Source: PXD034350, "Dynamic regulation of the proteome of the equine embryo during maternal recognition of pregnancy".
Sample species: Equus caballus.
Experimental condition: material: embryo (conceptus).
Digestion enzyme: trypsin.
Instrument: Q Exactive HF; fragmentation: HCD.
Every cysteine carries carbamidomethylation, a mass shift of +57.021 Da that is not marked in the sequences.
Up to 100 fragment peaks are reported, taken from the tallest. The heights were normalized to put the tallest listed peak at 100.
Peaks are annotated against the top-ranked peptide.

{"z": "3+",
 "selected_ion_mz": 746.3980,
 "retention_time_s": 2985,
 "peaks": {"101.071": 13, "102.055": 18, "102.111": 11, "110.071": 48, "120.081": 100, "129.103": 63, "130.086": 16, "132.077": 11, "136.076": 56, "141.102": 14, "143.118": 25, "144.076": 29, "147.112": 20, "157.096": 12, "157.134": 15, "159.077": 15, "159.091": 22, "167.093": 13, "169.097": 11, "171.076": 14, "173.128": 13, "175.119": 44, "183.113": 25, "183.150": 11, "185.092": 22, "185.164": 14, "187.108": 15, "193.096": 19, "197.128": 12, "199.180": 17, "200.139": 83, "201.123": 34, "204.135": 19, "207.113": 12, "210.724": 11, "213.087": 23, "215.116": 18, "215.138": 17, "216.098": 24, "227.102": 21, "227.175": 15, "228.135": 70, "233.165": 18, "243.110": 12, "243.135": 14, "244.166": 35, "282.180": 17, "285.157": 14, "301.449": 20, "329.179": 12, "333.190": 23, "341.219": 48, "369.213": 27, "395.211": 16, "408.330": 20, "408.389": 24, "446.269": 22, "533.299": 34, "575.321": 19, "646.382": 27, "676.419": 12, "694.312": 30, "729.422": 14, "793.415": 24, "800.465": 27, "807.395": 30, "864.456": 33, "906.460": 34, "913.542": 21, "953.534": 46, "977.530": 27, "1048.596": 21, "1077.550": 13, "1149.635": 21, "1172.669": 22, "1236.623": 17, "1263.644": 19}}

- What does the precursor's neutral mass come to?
  That works out to 2236.172 Da: (m/z − 1.00728) × 3.

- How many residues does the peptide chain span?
  21 amino acid residues.

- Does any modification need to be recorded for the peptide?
  Yes, specifically oxidation on M15.

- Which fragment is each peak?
  175.12: y1
333.19: y3
446.27: y4
533.30: y5
646.38: y6
793.42: y7
864.46: y8
977.53: y9
1048.60: y10
1149.64: y11
228.14: b2
341.22: b3
575.32: b5
729.42: y7-CH4SO
800.47: y8-CH4SO
913.54: y9-CH4SO
1172.67: y12-CH4SO
200.14: a2
102.06: imm(E)
120.08: imm(F)

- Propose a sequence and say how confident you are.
  NLIFSPESISTALAM(+15.99)LSLGTR [near certain, 99%]

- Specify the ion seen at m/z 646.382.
  The ion at m/z 646.382 is y6, corresponding to the last 6 residues (LSLGTR), charge 1+.